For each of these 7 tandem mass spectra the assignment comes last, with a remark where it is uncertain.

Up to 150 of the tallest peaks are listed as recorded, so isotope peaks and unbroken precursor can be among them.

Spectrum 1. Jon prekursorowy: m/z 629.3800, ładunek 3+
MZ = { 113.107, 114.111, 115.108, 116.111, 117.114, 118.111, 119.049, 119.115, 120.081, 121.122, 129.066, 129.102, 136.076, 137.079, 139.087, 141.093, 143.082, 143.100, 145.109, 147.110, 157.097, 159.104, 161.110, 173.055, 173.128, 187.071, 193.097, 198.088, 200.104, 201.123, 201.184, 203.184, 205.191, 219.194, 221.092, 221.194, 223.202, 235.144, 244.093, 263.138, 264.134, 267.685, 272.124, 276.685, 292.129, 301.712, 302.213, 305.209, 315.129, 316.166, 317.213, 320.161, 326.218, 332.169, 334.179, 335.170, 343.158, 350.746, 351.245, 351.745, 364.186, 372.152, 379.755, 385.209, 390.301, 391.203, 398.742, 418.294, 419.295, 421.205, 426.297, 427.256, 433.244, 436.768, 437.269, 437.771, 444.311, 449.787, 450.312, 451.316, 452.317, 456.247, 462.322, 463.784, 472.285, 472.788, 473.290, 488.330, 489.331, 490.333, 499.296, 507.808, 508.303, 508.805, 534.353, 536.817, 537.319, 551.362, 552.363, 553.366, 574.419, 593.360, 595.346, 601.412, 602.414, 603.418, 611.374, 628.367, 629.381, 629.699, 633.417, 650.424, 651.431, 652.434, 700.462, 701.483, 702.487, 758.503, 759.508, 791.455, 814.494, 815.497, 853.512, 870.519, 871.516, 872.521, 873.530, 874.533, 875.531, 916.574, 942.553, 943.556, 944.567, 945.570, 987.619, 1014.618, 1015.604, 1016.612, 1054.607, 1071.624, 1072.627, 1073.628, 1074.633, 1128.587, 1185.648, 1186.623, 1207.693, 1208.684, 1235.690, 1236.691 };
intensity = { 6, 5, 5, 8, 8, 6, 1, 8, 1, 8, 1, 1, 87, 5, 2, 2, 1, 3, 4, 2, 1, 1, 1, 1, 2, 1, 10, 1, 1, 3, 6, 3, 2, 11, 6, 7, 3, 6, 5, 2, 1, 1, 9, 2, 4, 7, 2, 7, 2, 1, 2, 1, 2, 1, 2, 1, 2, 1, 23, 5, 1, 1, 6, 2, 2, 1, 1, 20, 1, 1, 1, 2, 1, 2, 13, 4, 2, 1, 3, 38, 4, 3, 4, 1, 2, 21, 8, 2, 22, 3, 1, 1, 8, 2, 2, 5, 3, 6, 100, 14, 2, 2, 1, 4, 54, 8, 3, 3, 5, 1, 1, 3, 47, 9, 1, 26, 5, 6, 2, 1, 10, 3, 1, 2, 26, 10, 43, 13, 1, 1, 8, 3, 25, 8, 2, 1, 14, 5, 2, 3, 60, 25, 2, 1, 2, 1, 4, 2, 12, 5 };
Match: (itraq8)-IALVGDAAGYVTK(itraq8), probability 99%
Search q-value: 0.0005
Fragment matches:
451.32	y1
552.36	y2
276.69	y2^2+
651.43	y3
326.22	y3^2+
814.49	y4
871.52	y5
942.55	y6
418.29	b1
489.33	b2
602.41	b3
701.48	b4
758.50	b5
873.53	b6
944.57	b7
1015.60	b8
1072.63	b9
1235.69	b10
534.35	y2-H2O
633.42	y3-H2O
317.21	y3-H2O^2+
398.74	y4-H2O^2+
853.51	y5-H2O
427.26	y5-H2O^2+
1054.61	b9-H2O
390.30	a1
574.42	a3
916.57	a7
1207.69	a10
943.56	prec^2+
129.07	int. AG
129.10	int. VG-CO
143.08	int. AA
157.10	int. VG
173.06	int. GD
173.13	int. VT-CO
187.07	int. DA
193.10	int. GY-CO
200.10	int. AAG
201.12	int. VT
221.09	int. GY
235.14	int. YV-CO
244.09	int. GDA
263.14	int. YV
272.12	int. VGD
292.13	int. AGY
315.13	int. GDAA
320.16	int. GYV
343.16	int. VGDA
364.19	int. YVT
385.21	int. LVGD
421.21	int. GYVT
136.08	imm Y
305.21	intact tag
113.11	tag reporter
114.11	tag reporter
115.11	tag reporter
116.11	tag reporter
117.11	tag reporter
118.11	tag reporter
119.12	tag reporter
121.12	tag reporter
137.08	imm Y M+1
419.30	b1 M+1
452.32	y1 M+1
490.33	b2 M+1
553.37	y2 M+1
603.42	b3 M+1
652.43	y3 M+1
702.49	b4 M+1
759.51	b5 M+1
815.50	y4 M+1
872.52	y5 M+1
874.53	b6 M+1
875.53	b6 M+2
945.57	b7 M+1
1016.61	b8 M+1
1073.63	b9 M+1
1074.63	b9 M+2
1236.69	b10 M+1

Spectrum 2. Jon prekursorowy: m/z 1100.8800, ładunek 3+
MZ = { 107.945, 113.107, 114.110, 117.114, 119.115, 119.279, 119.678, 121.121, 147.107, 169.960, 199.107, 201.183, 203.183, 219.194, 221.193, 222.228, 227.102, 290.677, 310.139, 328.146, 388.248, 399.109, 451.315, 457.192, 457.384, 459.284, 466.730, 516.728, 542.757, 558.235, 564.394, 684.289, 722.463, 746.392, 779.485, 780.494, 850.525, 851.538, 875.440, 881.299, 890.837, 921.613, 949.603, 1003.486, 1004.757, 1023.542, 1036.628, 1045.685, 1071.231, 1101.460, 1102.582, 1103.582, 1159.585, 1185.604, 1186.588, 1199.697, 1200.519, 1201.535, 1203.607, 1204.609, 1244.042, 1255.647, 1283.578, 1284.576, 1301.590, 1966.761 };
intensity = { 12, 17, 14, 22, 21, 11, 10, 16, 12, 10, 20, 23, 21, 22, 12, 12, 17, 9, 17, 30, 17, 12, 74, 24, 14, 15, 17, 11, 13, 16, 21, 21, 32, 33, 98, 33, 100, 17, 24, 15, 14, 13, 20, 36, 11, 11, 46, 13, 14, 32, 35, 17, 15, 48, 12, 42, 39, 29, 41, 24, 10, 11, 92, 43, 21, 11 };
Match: (itraq8)-T(ph)ATADEGAVTPETETGSVYSVAGGTIK(itraq8), probability 95%
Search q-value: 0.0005
Fragment matches:
451.32	y1
564.39	y2
722.46	y4
779.49	y5
850.53	y6
949.60	y7
1036.63	y8
1199.70	y9
1200.52	b9
1301.59	b10
459.28	b2-H3PO4
746.39	b5-H3PO4
875.44	b6-H3PO4
1003.49	b8-H3PO4
1102.58	b9-H3PO4
1203.61	b10-H3PO4
1283.58	b10-H2O
199.11	int. TP
227.10	int. PE
310.14	int. TPE-H2O
328.15	int. TPE
457.19	int. PETE
558.24	int. PETET
113.11	tag reporter
114.11	tag reporter
117.11	tag reporter
119.12	tag reporter
121.12	tag reporter
780.49	y5 M+1
1103.58	b9-H3PO4 M+1
1204.61	b10-H3PO4 M+1
1284.58	b10-H2O M+1

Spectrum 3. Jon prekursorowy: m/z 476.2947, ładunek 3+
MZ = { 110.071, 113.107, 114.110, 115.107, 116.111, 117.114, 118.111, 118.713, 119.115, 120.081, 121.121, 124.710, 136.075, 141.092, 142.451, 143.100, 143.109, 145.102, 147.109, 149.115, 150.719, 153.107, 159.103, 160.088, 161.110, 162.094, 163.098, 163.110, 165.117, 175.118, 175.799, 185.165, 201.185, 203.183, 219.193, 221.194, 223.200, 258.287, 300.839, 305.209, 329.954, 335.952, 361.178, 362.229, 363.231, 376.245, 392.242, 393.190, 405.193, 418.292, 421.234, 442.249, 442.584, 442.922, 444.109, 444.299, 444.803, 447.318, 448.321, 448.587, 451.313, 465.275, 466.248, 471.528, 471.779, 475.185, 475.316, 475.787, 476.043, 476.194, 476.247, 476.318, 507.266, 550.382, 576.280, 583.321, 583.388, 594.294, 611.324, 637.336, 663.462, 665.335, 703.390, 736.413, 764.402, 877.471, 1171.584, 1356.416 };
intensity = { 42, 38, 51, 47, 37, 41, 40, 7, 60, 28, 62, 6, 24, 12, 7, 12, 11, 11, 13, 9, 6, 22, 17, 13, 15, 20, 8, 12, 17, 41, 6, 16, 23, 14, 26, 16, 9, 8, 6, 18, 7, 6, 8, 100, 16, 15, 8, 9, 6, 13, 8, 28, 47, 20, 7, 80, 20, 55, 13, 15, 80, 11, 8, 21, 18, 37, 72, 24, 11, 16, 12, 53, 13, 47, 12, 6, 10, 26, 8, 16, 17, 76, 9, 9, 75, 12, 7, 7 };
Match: (itraq8)-SDSAVLVK(itraq8), probability 99%
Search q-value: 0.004
Fragment matches:
451.31	y1
550.38	y2
663.46	y3
392.24	b1
507.27	b2
594.29	b3
665.34	b4
764.40	b5
576.28	b3-H2O
637.34	a4
305.21	intact tag
113.11	tag reporter
114.11	tag reporter
115.11	tag reporter
116.11	tag reporter
117.11	tag reporter
118.11	tag reporter
119.12	tag reporter
121.12	tag reporter

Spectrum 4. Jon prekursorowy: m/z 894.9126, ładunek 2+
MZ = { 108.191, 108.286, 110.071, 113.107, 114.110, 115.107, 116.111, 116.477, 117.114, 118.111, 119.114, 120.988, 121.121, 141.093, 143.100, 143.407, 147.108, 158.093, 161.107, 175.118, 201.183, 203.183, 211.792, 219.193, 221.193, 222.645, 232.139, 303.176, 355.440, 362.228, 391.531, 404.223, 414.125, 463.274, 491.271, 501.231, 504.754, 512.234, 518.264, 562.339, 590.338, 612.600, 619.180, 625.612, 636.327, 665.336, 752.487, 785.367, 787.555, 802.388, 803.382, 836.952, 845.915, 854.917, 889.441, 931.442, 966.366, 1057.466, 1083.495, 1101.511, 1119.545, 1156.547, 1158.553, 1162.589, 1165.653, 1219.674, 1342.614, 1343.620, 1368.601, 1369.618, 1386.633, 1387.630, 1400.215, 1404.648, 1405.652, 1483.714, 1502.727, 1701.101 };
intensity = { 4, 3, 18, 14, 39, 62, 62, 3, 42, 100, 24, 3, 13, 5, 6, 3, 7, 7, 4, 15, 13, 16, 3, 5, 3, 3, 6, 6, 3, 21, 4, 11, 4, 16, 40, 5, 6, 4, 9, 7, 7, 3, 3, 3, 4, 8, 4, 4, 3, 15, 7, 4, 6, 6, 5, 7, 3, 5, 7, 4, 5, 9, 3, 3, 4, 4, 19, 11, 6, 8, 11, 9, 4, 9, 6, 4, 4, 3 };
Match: (itraq8)-GEVTS(ph)EHFNTAGR, probability 65%; alternatively (itraq8)-GEVT(ph)SEHFNTAGR, probability 30%
Fragment matches for the leading candidate:
175.12	y1
232.14	y2
303.18	y3
404.22	y4
518.26	y5
665.34	y6
802.39	y7
931.44	y8
362.23	b1
491.27	b2
590.34	b3
158.09	y1-NH3
501.23	y5-NH3
785.37	y7-NH3
1101.51	y10-H3PO4
889.44	b6-H3PO4
463.27	a2
562.34	a3
845.92	prec-H3PO4^2+
110.07	imm H
113.11	tag reporter
114.11	tag reporter
115.11	tag reporter
116.11	tag reporter
117.11	tag reporter
118.11	tag reporter
119.11	tag reporter
121.12	tag reporter

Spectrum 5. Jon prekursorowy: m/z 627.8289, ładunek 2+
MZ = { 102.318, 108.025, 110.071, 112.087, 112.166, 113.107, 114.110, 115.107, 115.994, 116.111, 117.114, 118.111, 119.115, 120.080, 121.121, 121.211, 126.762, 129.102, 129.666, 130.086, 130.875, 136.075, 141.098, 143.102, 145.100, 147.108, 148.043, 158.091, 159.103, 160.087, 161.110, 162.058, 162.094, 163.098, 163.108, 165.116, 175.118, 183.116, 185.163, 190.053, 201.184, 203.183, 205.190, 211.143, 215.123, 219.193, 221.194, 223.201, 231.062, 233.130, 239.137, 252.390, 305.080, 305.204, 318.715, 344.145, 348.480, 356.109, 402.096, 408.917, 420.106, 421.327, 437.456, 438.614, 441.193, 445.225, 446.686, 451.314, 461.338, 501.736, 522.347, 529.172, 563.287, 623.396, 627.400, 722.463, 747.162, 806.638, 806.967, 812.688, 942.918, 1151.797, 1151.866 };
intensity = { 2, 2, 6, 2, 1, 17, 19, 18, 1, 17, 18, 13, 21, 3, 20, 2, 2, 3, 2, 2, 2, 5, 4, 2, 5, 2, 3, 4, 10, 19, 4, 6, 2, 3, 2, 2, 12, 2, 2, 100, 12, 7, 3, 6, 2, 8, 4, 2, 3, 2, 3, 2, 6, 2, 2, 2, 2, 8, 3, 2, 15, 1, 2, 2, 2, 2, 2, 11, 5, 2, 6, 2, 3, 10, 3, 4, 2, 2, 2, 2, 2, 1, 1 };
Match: (ac)-M(ox)DDLVTAK(itraq8), probability 99%
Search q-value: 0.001
Fragment matches:
451.31	y1
522.35	y2
623.40	y3
722.46	y4
190.05	b1
305.08	b2
420.11	b3
402.10	b3-H2O
162.06	a1
344.15	int. DDL
113.11	tag reporter
114.11	tag reporter
115.11	tag reporter
116.11	tag reporter
117.11	tag reporter
118.11	tag reporter
119.12	tag reporter
121.12	tag reporter

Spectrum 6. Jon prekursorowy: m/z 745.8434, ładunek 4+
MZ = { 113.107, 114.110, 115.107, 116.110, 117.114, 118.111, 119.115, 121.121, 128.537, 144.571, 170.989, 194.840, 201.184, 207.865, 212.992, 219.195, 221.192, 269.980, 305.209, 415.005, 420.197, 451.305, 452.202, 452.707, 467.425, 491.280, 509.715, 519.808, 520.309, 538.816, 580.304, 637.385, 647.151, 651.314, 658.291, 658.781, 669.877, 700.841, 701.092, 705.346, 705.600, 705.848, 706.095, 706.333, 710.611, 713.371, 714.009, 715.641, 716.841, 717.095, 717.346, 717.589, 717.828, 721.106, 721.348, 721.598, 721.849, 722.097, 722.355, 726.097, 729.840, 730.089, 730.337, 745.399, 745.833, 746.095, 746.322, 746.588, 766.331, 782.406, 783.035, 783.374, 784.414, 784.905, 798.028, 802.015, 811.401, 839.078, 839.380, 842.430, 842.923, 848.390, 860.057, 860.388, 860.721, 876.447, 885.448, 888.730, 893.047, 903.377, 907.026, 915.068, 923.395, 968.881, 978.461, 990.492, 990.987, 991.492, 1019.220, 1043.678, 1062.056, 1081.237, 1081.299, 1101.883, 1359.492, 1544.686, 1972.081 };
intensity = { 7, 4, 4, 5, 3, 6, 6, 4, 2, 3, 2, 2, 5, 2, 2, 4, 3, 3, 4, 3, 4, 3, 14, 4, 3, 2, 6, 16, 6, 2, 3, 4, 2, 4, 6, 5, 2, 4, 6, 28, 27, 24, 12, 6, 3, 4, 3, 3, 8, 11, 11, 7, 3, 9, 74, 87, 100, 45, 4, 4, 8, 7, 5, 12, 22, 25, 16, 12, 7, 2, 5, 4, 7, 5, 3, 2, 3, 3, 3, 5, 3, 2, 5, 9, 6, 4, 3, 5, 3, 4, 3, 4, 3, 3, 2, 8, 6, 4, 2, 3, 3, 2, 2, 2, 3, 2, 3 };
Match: (itraq8)-WK(itraq8)DQTANDDS(ph)LDHDDIM(ox)TR, probability 90%
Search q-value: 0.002
Fragment matches:
651.31	y5
766.33	y6
903.38	y7
452.20	y7^2+
509.72	y8^2+
491.28	b1
519.81	b3^2+
669.88	b6^2+
784.41	b8^2+
658.29	y11-H3PO4^2+
876.45	b10-H3PO4^2+
990.49	b12-H3PO4^2+
721.35	prec-H3PO4^4+
729.84	prec-CH4SO^4+
305.21	intact tag
113.11	tag reporter
114.11	tag reporter
115.11	tag reporter
116.11	tag reporter
117.11	tag reporter
118.11	tag reporter
119.12	tag reporter
121.12	tag reporter
452.71	y7^2+ M+1
520.31	b3^2+ M+1
721.60	prec-H3PO4^4+ M+1
721.85	prec-H3PO4^4+ M+2
722.10	prec-H3PO4^4+ M+3
730.09	prec-CH4SO^4+ M+1
730.34	prec-CH4SO^4+ M+2
990.99	b12-H3PO4^2+ M+1
991.49	b12-H3PO4^2+ M+2

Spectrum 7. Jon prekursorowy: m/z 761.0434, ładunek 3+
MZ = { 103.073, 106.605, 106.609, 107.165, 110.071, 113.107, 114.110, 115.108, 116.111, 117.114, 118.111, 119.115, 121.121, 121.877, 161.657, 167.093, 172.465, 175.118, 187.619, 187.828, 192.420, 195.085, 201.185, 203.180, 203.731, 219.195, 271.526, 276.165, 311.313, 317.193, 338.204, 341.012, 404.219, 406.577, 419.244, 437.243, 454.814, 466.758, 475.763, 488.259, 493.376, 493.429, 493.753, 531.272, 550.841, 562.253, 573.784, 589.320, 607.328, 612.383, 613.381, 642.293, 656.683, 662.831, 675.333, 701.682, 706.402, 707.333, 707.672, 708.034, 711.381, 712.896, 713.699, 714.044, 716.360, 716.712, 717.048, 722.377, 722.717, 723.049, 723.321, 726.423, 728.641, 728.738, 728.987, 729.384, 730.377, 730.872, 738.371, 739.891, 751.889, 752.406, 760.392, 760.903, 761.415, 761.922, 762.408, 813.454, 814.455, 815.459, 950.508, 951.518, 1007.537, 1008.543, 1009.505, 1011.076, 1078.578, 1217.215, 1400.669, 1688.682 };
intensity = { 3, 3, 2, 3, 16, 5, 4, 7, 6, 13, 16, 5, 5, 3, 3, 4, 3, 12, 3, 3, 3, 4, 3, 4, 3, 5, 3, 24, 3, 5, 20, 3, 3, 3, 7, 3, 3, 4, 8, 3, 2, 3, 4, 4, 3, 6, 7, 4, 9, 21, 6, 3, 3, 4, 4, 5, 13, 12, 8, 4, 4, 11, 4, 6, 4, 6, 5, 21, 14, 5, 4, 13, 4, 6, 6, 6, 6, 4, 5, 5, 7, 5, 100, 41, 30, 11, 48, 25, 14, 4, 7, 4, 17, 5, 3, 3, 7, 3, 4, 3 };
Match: (itraq8)-NSTVTT(ph)NTAGHSNPVVAAR, probability 40%; alternatively (itraq8)-NSTVT(ph)TNTAGHSNPVVAAR, probability 40%; alternatively (itraq8)-NSTVTTNT(ph)AGHSNPVVAAR, probability 20%
Fragment matches for the leading candidate:
175.12	y1
317.19	y3
612.38	y6
726.42	y7
813.45	y8
950.51	y9
475.76	y9^2+
1007.54	y10
1078.58	y11
607.33	b3
706.40	b4
466.76	y9-H2O^2+
531.27	y11-NH3^2+
589.32	b3-H2O
110.07	imm H
113.11	tag reporter
114.11	tag reporter
115.11	tag reporter
116.11	tag reporter
117.11	tag reporter
118.11	tag reporter
119.12	tag reporter
121.12	tag reporter
613.38	y6 M+1
814.46	y8 M+1
815.46	y8 M+2
951.52	y9 M+1
1008.54	y10 M+1

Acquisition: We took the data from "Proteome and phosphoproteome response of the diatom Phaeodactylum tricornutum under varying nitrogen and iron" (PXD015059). The origin of the sample is Phaeodactylum tricornutum. The peptides result from digestion with trypsin. Instrument | LTQ Orbitrap Velos.